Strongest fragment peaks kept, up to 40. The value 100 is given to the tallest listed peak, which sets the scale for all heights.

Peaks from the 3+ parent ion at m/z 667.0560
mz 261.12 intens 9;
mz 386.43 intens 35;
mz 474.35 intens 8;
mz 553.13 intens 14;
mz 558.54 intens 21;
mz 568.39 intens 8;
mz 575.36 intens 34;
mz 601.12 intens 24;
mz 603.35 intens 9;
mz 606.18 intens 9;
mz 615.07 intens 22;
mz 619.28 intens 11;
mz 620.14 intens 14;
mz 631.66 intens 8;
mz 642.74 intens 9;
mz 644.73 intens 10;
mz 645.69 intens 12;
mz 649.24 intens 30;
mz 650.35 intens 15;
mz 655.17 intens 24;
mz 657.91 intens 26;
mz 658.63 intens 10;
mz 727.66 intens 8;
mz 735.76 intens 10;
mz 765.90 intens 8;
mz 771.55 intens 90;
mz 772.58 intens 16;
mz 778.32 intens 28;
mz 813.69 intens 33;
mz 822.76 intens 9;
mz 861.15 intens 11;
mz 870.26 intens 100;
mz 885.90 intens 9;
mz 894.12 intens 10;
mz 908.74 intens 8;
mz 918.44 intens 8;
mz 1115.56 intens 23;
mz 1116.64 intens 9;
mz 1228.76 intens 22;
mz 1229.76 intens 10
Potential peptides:
#1 FLLATTDPQKLPVTVLSR	0.50
#2 FILATTDPQKIPVTVLSR	0.50
The sequence fits with Ile and with Leu.
Fragment ions (top candidate): {"261.12": "b2", "386.43": "y7(2+)", "474.35": "y4", "558.54": "b10(2+)", "575.36": "y5", "615.07": "b11(2+)", "619.28": "y11(2+) or a6", "727.66": "y13(2+)", "771.55": "y7", "772.58": "y7 isotope", "778.32": "y14(2+)", "813.69": "y15(2+)", "870.26": "y16(2+)", "918.44": "y17-17(2+)", "1115.56": "b10", "1116.64": "b10 isotope", "1228.76": "b11", "1229.76": "b11 isotope"}

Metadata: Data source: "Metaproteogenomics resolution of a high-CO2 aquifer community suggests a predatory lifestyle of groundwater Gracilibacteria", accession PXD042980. Conditions of this sample: organism: groundwater microbial community; material: filtered groundwater biomass; setting: high-CO2 cold-water geyser groundwater; extract: SDS protein extract, in-gel tryptic digest. The protein sample was treated with trypsin for digestion. The mass spectrometer used was LTQ Orbitrap Elite, with CID as the fragmentation method. Expect fragment mass errors of up to 0.5 m/z.